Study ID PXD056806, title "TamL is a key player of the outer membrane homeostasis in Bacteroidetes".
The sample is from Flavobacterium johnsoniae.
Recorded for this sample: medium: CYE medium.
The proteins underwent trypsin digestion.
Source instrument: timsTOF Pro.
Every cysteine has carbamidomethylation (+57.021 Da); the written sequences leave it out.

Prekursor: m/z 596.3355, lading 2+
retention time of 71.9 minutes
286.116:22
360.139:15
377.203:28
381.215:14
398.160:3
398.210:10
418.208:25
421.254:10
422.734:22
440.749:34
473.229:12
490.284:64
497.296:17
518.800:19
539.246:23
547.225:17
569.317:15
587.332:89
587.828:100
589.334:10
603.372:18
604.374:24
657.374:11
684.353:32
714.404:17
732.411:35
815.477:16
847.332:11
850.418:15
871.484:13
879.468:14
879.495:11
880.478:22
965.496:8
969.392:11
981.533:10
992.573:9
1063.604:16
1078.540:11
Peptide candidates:
1) QAIFELITEK (prob. 0.65)
2) QALFELITEK (prob. 0.35)
What each peak is for the leading candidate:
y3	377.203
y4	490.284
y5	603.372
y6	732.411
y7	879.495
y8	992.573
y9	1063.604
b7	815.477
y6-H2O	714.404
precursor-H2O++	587.332
precursor-NH3++	587.828